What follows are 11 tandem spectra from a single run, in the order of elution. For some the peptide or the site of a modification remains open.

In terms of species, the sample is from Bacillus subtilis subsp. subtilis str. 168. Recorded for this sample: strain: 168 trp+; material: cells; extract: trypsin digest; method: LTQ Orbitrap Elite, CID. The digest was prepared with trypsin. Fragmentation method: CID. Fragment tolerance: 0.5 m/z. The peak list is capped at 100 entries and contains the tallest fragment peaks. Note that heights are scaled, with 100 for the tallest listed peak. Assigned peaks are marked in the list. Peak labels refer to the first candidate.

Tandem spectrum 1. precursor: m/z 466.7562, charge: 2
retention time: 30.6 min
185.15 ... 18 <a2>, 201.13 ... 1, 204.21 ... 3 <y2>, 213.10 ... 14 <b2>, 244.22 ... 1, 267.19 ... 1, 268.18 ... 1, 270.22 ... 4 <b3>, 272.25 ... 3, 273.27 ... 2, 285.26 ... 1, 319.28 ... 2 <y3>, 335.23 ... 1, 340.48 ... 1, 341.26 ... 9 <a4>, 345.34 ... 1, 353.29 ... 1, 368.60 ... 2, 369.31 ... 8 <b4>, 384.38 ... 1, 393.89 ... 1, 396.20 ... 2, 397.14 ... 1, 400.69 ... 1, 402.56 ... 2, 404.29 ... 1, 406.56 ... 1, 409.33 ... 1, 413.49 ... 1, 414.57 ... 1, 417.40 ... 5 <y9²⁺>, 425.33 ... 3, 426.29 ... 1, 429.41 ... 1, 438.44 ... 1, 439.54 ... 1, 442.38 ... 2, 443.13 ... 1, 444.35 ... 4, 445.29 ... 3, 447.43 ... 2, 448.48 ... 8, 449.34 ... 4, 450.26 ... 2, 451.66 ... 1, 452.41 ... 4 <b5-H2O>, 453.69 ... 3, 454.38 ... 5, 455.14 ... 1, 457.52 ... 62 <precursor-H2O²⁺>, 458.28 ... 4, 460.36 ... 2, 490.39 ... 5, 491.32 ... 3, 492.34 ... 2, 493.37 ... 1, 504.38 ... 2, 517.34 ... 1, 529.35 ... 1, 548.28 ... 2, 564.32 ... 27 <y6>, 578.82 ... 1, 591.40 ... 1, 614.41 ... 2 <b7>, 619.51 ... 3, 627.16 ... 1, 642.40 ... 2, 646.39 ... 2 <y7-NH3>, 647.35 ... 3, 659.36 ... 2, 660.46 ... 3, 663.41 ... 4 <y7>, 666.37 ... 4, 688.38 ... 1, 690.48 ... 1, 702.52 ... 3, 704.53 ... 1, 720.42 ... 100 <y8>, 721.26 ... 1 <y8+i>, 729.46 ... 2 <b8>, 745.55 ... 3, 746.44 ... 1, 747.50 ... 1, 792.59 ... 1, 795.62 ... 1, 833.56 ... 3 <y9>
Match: VIGVTGSN[+0.9840]GK (high)

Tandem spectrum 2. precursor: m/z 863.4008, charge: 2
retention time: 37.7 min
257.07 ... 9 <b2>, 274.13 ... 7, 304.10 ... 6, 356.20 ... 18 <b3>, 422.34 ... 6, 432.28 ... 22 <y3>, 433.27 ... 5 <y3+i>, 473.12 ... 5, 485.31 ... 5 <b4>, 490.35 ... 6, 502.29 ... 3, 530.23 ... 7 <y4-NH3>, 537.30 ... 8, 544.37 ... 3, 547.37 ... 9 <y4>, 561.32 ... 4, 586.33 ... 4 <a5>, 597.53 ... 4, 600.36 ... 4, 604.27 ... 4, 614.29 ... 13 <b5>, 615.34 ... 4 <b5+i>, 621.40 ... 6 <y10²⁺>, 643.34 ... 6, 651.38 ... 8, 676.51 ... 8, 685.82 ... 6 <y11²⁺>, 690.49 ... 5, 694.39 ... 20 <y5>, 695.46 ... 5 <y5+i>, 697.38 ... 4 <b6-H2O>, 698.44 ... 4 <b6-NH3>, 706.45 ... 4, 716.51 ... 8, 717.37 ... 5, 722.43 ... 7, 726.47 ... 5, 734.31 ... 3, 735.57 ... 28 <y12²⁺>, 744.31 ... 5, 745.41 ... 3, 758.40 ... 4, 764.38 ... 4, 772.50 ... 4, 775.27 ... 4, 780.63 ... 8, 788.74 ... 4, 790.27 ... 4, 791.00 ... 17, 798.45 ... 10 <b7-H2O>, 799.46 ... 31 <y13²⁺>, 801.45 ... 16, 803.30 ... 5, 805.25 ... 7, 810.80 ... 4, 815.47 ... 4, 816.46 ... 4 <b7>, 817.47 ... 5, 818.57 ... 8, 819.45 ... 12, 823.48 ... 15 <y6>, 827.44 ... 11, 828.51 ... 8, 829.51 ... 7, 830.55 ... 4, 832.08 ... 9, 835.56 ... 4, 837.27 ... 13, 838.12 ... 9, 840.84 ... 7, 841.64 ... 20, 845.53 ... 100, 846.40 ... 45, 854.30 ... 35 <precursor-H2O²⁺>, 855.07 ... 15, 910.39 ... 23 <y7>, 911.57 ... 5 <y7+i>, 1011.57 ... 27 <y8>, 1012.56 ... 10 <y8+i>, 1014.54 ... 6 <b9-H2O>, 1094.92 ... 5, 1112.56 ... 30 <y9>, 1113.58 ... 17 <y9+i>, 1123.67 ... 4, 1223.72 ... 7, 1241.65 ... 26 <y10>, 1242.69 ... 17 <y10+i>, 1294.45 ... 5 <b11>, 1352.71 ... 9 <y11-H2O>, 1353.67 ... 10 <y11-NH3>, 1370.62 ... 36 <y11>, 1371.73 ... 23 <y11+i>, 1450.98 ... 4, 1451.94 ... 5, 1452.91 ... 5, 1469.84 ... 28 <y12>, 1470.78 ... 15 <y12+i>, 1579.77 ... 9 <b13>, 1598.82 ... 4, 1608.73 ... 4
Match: [+57.0215]-AQVEETTSEFDREK (medium)

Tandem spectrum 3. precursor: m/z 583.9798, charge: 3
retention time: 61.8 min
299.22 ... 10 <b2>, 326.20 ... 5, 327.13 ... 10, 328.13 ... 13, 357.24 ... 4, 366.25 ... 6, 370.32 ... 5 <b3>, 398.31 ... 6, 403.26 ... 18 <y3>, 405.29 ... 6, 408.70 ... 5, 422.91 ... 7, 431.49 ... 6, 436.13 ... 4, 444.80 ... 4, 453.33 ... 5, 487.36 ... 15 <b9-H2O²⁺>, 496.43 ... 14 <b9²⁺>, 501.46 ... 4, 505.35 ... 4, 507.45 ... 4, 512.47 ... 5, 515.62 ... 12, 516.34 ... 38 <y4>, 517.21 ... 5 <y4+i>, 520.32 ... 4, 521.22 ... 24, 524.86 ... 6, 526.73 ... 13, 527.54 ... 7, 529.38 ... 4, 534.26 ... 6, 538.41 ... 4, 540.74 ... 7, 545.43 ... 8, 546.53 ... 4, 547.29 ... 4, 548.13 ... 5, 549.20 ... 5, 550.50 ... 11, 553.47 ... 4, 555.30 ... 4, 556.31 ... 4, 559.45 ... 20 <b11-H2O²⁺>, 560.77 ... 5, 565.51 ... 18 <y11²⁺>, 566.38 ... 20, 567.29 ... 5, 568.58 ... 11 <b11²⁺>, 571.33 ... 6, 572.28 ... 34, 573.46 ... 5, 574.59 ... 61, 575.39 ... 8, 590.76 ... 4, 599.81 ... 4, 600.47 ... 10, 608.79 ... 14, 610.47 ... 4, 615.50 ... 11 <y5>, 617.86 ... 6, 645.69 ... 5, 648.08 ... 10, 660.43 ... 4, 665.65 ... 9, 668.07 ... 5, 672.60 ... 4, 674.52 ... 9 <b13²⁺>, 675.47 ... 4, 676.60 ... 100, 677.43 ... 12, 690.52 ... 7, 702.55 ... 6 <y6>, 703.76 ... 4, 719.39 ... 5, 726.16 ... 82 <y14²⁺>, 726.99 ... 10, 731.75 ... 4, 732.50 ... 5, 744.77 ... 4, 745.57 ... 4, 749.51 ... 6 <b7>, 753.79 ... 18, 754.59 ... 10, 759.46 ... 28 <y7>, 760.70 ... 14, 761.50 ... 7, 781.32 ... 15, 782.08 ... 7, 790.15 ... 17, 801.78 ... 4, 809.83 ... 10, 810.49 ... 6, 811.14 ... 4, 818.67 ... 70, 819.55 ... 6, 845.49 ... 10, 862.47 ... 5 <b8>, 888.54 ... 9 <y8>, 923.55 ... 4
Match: [+57.0215]-QIAHNAGLEGSVIVER (medium) or QIAH[+57.0215]NAGLEGSVIVER (very low)

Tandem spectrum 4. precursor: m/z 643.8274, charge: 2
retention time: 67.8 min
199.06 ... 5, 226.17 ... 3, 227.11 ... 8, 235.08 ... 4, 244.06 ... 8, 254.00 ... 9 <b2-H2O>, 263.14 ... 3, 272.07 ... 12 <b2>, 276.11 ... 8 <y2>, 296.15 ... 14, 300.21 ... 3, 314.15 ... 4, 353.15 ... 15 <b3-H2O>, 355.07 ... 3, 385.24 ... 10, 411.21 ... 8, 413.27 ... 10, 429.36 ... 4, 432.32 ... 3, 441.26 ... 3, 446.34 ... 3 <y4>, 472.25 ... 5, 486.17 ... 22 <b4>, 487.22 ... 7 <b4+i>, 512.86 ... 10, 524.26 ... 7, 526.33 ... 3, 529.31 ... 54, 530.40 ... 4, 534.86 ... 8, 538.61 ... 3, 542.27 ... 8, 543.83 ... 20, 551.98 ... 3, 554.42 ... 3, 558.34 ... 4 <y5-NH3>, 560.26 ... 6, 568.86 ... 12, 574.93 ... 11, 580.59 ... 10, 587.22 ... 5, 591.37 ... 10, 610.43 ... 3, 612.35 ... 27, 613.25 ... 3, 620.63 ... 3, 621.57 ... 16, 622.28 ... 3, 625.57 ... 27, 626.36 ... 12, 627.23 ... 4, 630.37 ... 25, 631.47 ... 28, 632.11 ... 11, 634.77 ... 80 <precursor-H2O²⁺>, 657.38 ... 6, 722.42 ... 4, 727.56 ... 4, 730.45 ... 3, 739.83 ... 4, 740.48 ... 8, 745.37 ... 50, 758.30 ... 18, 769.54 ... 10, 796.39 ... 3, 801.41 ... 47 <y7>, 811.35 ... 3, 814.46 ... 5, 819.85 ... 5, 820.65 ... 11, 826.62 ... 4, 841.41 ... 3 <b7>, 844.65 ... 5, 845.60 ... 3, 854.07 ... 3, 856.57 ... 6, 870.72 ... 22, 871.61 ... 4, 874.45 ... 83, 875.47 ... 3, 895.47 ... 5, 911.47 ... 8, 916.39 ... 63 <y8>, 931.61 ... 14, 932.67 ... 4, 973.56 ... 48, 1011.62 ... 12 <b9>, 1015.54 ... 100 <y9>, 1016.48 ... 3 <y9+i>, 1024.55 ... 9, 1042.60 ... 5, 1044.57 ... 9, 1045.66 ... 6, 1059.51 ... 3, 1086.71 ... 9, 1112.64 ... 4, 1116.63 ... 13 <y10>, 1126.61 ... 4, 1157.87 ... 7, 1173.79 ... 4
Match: [+57.0215]-ITVDPEEVAEK (low) or ITVD[+57.0215]PEEVAEK (very low)

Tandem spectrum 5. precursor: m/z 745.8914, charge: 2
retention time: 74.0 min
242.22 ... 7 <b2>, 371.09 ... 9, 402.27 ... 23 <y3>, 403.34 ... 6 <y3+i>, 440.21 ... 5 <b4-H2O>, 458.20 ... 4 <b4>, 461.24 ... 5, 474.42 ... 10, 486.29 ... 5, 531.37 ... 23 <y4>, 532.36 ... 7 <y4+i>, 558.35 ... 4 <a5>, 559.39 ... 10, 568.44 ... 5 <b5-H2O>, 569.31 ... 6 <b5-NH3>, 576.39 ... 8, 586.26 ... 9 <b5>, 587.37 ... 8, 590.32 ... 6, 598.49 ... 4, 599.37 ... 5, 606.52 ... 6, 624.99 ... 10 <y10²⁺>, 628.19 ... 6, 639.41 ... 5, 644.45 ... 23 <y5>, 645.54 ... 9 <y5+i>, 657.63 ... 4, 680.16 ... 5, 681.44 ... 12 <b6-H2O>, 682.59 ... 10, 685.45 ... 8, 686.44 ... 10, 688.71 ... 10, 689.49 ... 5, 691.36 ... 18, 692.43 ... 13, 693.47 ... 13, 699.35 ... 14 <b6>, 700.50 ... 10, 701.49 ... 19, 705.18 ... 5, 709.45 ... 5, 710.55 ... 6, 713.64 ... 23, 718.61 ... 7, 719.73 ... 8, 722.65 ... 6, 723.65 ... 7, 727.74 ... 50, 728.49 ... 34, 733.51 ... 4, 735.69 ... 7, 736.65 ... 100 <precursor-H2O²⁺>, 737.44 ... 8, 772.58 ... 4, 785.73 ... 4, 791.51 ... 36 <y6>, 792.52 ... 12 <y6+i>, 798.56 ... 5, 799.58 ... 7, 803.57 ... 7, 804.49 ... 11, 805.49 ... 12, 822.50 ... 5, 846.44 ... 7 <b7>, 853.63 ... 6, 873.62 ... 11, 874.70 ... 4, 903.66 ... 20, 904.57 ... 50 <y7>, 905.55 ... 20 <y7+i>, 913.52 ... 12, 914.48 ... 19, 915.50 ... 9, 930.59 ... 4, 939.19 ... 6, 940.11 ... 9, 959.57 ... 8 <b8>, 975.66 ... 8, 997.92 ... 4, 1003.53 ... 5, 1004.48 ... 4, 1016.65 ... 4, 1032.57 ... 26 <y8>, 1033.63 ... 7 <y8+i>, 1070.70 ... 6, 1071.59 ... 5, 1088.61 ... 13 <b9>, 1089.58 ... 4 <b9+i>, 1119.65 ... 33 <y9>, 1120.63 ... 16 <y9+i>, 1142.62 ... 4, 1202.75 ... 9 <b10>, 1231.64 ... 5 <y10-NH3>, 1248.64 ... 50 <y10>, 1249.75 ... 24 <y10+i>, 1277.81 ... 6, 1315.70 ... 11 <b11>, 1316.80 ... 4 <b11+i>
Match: LQESQLM[+15.9949]LENLR with an M+1 precursor (high)

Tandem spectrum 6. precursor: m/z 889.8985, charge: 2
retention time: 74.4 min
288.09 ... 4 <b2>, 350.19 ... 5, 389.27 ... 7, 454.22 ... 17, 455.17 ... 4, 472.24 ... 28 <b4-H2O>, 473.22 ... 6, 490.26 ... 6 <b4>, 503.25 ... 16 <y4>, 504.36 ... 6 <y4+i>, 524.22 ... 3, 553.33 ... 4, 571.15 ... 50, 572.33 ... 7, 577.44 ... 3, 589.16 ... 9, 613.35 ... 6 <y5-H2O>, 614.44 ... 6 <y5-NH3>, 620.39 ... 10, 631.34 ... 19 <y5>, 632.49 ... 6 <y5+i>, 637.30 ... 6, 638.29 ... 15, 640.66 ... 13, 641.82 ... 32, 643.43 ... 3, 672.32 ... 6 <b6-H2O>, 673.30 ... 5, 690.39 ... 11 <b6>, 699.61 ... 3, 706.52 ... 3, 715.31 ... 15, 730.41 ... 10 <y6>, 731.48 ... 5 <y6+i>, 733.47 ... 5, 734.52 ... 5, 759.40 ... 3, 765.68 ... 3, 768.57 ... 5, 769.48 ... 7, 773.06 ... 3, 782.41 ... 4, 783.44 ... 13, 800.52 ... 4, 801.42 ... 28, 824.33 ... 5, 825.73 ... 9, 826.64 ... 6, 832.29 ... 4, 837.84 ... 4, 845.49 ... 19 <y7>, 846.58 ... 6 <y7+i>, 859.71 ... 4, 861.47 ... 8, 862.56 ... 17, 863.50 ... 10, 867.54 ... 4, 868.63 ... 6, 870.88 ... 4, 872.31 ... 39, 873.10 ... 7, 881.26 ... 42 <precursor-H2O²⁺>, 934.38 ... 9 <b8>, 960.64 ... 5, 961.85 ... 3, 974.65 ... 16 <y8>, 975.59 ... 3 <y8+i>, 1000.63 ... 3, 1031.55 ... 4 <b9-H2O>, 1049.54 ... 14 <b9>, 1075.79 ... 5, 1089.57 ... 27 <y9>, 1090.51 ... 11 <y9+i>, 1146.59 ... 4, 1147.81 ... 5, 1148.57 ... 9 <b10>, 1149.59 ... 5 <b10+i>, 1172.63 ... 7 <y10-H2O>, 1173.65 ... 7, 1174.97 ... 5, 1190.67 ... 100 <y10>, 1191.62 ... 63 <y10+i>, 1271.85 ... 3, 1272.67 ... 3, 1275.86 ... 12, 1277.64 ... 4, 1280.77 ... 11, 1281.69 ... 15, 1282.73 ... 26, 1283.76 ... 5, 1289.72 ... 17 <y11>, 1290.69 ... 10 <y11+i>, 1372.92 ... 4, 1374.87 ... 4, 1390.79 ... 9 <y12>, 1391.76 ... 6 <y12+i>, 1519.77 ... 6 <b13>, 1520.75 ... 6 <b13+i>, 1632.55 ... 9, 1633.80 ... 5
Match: [+57.0215]-DDTTVTDEDVQNELK (medium) or DD[+57.0215]TTVTDEDVQNELK (very low)

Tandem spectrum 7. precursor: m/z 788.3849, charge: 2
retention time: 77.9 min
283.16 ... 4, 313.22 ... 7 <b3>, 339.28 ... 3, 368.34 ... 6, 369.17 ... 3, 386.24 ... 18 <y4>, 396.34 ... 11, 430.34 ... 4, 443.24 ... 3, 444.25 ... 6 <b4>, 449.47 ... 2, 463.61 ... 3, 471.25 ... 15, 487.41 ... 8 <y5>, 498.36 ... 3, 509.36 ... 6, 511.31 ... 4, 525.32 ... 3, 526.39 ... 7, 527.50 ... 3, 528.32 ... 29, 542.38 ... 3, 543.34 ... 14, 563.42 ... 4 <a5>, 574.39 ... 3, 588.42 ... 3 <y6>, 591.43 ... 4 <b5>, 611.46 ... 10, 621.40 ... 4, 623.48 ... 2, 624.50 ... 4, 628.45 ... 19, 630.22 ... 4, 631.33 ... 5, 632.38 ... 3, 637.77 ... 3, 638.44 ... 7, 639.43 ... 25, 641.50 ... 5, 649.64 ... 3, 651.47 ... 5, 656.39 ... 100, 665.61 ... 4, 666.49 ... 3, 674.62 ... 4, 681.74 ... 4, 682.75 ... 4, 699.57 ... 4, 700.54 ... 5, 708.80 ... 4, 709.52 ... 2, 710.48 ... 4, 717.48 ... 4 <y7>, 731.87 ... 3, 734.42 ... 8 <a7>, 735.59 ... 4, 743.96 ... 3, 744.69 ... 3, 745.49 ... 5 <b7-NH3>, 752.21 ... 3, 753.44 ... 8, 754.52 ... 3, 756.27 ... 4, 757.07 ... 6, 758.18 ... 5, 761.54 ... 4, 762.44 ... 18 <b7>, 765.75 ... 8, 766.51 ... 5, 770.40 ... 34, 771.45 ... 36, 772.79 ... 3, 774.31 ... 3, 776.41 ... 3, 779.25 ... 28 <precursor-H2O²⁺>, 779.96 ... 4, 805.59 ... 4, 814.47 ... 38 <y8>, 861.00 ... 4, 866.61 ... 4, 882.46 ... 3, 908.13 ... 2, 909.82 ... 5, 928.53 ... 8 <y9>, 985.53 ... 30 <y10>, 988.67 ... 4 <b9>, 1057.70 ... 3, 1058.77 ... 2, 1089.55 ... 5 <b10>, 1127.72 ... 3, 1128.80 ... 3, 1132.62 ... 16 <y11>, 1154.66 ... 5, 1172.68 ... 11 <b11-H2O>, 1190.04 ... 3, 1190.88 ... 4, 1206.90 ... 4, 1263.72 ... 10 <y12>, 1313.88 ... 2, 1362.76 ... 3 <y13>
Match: [+57.0215]-VGVMFGNPETTPGGR (fairly high)

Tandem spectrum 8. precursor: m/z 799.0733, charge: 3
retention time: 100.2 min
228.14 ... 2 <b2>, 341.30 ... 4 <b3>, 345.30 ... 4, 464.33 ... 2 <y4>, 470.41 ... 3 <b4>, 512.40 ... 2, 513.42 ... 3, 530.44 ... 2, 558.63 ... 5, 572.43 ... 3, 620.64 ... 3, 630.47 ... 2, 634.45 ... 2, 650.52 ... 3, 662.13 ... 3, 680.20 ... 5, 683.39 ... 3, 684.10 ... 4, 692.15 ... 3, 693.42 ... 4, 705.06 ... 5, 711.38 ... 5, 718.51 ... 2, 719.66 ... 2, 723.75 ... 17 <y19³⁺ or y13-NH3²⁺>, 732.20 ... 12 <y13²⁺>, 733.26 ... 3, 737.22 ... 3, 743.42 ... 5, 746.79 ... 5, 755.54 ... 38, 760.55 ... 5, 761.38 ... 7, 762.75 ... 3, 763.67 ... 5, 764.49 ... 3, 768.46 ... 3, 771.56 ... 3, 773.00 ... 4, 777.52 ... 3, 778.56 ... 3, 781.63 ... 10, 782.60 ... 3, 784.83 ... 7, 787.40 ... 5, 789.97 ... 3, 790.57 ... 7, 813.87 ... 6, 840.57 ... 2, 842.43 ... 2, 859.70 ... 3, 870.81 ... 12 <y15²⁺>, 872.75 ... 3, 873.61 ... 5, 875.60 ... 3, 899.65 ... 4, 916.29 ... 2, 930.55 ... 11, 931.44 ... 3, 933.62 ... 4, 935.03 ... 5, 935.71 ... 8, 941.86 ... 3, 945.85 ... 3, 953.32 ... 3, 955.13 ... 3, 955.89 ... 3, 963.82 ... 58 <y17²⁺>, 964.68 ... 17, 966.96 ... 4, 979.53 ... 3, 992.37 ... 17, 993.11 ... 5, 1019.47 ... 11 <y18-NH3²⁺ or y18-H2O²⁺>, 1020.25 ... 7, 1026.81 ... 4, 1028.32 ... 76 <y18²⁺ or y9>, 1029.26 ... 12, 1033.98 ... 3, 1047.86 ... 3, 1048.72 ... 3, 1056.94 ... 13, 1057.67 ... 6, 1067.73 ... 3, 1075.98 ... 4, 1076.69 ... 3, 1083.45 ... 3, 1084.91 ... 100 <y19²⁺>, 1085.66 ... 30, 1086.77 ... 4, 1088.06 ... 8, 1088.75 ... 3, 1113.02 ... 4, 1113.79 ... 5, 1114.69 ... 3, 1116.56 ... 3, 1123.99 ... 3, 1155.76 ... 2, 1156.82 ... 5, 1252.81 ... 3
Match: [+57.0215]-GLIEGENYPHLSQHIGEFLGK (low)

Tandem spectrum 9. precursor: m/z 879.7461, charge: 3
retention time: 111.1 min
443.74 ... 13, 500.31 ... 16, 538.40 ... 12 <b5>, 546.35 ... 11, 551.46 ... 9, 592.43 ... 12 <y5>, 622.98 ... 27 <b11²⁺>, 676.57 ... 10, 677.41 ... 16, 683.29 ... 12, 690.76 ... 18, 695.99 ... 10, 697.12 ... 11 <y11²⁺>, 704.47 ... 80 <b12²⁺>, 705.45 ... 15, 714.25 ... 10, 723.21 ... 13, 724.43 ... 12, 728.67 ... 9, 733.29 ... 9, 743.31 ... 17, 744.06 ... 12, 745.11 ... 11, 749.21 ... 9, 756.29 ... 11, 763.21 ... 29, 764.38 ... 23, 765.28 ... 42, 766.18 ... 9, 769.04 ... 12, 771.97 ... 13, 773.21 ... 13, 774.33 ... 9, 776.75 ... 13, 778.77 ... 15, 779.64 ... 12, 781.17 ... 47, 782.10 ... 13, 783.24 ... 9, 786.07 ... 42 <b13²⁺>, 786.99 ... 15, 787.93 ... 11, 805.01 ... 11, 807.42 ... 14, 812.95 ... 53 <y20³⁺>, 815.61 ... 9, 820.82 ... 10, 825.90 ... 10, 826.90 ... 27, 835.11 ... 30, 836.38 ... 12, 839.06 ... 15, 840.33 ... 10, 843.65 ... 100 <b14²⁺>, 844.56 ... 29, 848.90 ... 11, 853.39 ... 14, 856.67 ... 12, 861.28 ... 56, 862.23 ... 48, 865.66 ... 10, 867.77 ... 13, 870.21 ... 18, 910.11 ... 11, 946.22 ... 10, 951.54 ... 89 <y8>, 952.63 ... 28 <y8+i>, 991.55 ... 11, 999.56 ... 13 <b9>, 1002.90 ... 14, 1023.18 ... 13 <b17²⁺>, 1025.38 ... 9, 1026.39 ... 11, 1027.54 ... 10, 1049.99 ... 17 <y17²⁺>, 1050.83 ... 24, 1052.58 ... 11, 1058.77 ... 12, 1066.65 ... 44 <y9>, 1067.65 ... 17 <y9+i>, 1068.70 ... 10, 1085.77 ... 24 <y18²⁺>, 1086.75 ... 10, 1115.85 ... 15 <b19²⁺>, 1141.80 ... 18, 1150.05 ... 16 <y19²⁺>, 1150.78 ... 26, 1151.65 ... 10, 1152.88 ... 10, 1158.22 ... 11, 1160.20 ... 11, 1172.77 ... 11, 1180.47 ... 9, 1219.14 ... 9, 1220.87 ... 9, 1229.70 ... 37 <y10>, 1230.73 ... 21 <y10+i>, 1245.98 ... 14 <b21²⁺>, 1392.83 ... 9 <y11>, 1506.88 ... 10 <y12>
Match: SLHEAPNHIMNYYDPFDNALFK with an M+1 precursor (fairly high)

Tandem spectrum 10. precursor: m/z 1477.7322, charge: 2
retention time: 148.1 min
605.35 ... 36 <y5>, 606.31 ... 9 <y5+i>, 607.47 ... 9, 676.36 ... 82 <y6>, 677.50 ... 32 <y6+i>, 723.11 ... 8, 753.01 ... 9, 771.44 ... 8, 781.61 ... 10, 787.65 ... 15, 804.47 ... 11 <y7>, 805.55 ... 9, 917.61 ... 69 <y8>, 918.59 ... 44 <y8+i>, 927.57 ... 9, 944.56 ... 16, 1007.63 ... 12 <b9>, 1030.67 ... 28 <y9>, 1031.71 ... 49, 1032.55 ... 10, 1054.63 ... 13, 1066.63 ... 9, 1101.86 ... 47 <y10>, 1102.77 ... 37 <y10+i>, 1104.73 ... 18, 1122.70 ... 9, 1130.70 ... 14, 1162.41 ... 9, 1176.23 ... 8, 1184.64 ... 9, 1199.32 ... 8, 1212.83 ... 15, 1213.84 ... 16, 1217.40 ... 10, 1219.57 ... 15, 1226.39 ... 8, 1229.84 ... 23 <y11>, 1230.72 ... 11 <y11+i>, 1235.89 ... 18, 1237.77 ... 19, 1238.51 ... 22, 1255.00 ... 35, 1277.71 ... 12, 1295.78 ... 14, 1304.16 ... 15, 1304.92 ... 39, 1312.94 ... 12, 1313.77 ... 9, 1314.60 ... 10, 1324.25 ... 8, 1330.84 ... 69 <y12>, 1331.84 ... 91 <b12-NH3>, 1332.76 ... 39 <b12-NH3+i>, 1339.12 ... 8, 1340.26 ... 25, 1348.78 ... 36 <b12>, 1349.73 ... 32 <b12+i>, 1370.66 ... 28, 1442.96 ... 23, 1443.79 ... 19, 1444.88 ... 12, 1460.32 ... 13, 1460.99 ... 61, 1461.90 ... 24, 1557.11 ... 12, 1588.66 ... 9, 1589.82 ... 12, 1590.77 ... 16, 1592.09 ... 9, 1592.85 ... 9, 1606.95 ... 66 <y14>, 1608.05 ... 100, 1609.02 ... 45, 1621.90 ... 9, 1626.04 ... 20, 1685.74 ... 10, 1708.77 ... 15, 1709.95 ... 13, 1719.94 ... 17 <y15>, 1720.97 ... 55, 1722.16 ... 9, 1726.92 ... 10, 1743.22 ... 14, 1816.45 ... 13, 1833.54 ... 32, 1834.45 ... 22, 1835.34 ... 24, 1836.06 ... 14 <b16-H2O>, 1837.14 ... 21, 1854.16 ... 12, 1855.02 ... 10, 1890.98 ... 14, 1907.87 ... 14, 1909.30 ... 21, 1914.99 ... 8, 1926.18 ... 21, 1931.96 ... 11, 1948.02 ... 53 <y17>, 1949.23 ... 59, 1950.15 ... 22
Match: [+57.0215]-GYAVGQFNLNNLEFTQAILQAAEEEK (very low)

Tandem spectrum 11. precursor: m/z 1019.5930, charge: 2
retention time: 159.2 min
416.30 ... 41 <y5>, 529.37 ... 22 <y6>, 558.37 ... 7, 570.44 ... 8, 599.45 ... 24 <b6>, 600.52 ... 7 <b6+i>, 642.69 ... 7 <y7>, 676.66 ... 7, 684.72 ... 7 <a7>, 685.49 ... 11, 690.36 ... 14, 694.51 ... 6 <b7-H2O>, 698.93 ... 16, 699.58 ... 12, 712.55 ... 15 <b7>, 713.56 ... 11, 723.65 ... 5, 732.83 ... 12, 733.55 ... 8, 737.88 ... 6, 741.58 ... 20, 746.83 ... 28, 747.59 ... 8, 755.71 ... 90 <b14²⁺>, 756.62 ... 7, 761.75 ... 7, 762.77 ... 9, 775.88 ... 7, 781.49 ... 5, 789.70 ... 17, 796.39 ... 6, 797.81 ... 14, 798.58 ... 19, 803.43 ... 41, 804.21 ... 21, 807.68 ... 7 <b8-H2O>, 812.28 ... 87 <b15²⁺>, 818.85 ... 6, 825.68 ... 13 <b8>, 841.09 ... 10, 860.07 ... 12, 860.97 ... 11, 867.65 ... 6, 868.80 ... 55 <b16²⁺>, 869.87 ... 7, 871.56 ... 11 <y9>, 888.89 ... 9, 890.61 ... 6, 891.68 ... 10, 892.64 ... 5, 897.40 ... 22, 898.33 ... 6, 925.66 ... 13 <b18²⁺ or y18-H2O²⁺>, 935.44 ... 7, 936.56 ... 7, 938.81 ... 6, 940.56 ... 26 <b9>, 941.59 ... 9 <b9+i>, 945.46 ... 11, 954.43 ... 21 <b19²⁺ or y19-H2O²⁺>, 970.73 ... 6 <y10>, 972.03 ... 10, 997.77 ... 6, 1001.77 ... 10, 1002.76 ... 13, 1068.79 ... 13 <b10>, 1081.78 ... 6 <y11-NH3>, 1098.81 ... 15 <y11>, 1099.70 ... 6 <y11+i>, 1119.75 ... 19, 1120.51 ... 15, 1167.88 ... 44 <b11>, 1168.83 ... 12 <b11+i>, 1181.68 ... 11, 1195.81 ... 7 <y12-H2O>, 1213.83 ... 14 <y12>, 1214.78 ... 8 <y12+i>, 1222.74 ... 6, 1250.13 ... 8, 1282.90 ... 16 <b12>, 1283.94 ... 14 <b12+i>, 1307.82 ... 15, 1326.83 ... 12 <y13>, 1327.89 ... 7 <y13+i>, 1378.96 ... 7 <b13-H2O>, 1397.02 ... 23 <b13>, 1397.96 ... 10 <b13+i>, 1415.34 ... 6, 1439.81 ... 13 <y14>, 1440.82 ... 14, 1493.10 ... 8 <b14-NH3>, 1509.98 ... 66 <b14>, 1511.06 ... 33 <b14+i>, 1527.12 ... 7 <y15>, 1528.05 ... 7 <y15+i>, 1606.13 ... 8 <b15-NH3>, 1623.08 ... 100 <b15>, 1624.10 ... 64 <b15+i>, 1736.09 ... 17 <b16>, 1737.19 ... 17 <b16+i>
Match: IGVIESLLDKVDNLIIGGGL (high)